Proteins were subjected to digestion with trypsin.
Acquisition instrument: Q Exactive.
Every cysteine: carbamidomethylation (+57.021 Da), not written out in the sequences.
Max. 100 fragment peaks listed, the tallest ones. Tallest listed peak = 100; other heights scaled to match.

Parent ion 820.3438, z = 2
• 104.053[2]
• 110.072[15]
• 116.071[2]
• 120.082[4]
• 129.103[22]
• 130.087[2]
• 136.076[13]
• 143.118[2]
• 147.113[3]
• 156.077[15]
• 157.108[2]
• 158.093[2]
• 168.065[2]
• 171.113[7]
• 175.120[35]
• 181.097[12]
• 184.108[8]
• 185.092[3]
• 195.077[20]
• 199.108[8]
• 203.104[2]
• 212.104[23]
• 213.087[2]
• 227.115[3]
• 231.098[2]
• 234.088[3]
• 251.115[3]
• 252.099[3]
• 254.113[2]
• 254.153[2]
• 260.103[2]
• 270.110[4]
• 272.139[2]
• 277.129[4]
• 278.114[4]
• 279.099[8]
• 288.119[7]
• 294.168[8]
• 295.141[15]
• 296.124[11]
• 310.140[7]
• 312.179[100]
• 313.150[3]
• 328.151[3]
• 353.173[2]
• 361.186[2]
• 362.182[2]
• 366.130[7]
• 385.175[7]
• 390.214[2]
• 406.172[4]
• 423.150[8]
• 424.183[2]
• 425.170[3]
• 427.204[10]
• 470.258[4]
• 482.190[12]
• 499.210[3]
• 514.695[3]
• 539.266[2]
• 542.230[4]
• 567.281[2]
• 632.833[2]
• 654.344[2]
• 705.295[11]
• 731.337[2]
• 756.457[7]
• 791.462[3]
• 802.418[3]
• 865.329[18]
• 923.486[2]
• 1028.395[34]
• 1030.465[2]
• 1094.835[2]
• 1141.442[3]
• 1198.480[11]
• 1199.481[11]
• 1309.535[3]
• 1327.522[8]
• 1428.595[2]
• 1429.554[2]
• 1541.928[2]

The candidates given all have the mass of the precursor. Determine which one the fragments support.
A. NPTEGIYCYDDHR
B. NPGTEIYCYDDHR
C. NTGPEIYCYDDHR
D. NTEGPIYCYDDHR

A, which is NPTEGIYCYDDHR. The number of matched b and y ions is 14 for A, 11 for B, 9 for C and 9 for D.

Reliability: very high
Peak labels: 110.072 [immonium H], 136.076 [immonium Y], 143.118 [int GI-CO], 157.108 [y1-H2O], 158.093 [y1-NH3], 171.113 [int GI], 175.120 [y1], 181.097 [int PT-H2O], 184.108 [a2], 195.077 [b2-NH3], 199.108 [int PT], 203.104 [int TE-CO], 212.104 [b2], 213.087 [int TE-H2O], 231.098 [int TE], 270.110 [int TEG-H2O], 279.099 [int YD], 288.119 [int TEG], 294.168 [y2-H2O], 295.141 [b3-H2O], 296.124 [b3-NH3], 310.140 [int PTE-H2O], 312.179 [y2], 313.150 [b3], 328.151 [int PTE], 424.183 [b4-H2O], 425.170 [b4-NH3], 427.204 [y3], 482.190 [b5-NH3], 499.210 [b5], 514.695 [y7²⁺], 542.230 [y4], 705.295 [y5], 865.329 [y6], 1028.395 [y7], 1198.480 [y9], 1199.481 [y9 isotope], 1309.535 [y10-H2O], 1327.522 [y10], 1428.595 [y11]